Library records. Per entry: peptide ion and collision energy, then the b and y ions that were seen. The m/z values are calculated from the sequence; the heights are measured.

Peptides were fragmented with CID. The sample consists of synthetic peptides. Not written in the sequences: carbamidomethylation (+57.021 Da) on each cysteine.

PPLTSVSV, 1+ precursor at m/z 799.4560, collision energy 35
308.197 36 b3
391.219 34 y4
409.245 55 b4
492.266 3 y5
496.277 45 b5
595.345 100 b6
605.350 5 y6
682.377 62 b7
702.403 31 y7

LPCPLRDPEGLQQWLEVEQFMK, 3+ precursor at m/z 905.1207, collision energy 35
278.153 3 y2
341.665 2 y5²⁺
371.175 13 b3
425.222 10 y3
426.723 8 b7²⁺
468.228 4 b4
512.263 6 y8²⁺
539.771 7 b9²⁺
553.280 20 y4
568.282 9 b10²⁺
581.312 2 b5
605.302 5 y9²⁺
624.824 24 b11²⁺
669.332 7 y10²⁺
682.323 41 y5
688.853 46 b12²⁺
733.361 8 y11²⁺
737.413 12 b6
752.882 82 b13²⁺
781.391 51 y6
789.903 13 y12²⁺
818.414 5 y13²⁺
845.922 93 b14²⁺
852.440 40 b7
882.935 15 y14²⁺
910.434 37 y7
931.461 31 y15²⁺
949.492 3 b8
966.985 26 b16²⁺
988.975 6 y16²⁺
1016.520 38 b17²⁺
1023.518 100 y8
1067.025 15 y17²⁺
1078.535 12 b9
1081.041 36 b18²⁺
1123.567 3 y18²⁺
1135.556 14 b10
1145.070 27 b19²⁺
1172.094 99 y19²⁺
1209.597 74 y9
1218.604 25 b20²⁺
1248.641 29 b11
1252.109 54 y20²⁺
1284.125 29 b21²⁺
1300.635 6 y21²⁺
1337.656 34 y10
1376.699 18 b12
1465.714 8 y11
1504.758 6 b13
1635.820 4 y13
1690.837 3 b14
1861.915 3 y15

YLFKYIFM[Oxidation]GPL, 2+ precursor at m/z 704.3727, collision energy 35
229.155 11 y2
277.155 14 b2
286.176 18 y3
414.736 2 b6²⁺
424.223 11 b3
433.212 27 y4
552.318 17 b4
561.788 5 b8²⁺
566.299 10 y9²⁺
580.280 81 y5
590.299 6 b9²⁺
622.841 4 y10²⁺
638.825 14 b10²⁺
693.364 7 y6
715.381 8 b5
828.465 100 b6
856.427 39 y7
975.534 49 b7
984.522 19 y8
1122.569 50 b8
1131.591 45 y9
1179.591 24 b9
1244.675 1 y10

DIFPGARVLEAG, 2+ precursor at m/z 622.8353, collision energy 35
229.118 10 b2
276.119 5 y3
376.187 22 b3
389.203 2 y4
435.246 65 y9²⁺
473.239 2 b4
485.279 4 b9²⁺
488.271 3 y5
508.780 92 y10²⁺
530.261 2 b5
549.801 36 b10²⁺
565.322 2 y11²⁺
585.319 75 b11²⁺
601.298 4 b6
644.373 5 y6
715.410 2 y7
757.399 4 b7
772.431 4 y8
856.468 6 b8
869.484 100 y9
969.552 26 b9
1016.552 9 y10
1098.594 17 b10

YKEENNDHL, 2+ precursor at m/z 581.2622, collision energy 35
269.161 8 y2
275.629 5 b4²⁺
292.166 35 b2
384.188 4 y3
421.208 15 b3
498.231 8 y4
499.731 31 y8²⁺
515.715 64 b8²⁺
550.251 12 b4
612.274 17 y5
664.294 3 b5
741.316 28 y6
870.359 100 y7
893.364 15 b7

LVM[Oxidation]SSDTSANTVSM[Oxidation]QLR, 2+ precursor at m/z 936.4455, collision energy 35
288.203 2 y2
360.195 4 b3
416.262 8 y3
534.259 2 b5
563.297 8 y4
612.306 1 y11²⁺
649.286 9 b6
650.329 100 y5
749.397 22 y6
750.334 16 b7
756.852 1 y14²⁺
830.369 23 y15²⁺
837.366 9 b8
850.445 31 y7
879.904 3 y16²⁺
908.403 25 b9
964.488 38 y8
1022.446 11 b10
1035.525 26 y9
1122.557 34 y10
1123.494 11 b11
1222.562 33 b12
1223.605 27 y11
1309.594 5 b13
1338.632 20 y12
1425.664 7 y13
1456.629 6 b14
1512.696 15 y14
1584.688 4 b15
1659.731 1 y15
1697.772 16 b16

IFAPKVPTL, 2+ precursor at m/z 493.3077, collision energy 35
233.150 46 y2
261.160 62 b2
279.186 5 y5²⁺
327.713 3 y6²⁺
330.202 11 y3
332.197 42 b3
363.231 9 y7²⁺
377.237 1 b7²⁺
427.760 27 b8²⁺
429.271 3 y4
436.766 10 y8²⁺
557.366 3 y5
654.419 74 y6
656.413 12 b6
725.456 100 y7
753.466 1 b7
854.513 11 b8
872.524 5 y8